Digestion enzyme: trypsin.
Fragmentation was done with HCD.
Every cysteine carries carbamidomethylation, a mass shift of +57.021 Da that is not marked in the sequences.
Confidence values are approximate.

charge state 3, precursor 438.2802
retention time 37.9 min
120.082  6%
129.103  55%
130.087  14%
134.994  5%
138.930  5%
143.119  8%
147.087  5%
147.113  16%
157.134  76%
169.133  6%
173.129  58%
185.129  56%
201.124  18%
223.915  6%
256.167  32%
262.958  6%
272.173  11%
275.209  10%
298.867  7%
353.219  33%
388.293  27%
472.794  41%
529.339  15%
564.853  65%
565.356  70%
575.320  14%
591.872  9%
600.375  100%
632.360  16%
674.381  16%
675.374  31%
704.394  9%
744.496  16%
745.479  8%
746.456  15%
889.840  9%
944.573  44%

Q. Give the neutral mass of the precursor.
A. That works out to 1311.819 Da: (m/z − 1.00728) × 3.

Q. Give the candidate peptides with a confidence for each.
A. IAAIAEKLDLKK
How sure: very high, 99%

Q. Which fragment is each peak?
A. y11++ (600.375), a2 (157.134), y10++ isotope (565.356), y10++ (564.853), b2 (185.129), y1-H2O (129.103), y8 (944.573), y8++ (472.794), b3 (256.167), y3 (388.293), y1 (147.113), y6 (744.496), y9++ (529.339), y1-NH3 (130.087), y2 (275.209)

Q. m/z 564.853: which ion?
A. The ion y10++ accounts for m/z 564.853: the last 10 residues (AIAEKLDLKK), charge 2+.

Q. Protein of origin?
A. POU domain, class 4, transcription factor 1 (POU4F1, Q01851), residues 385 to 396; it is shared, with other genes numbering 2.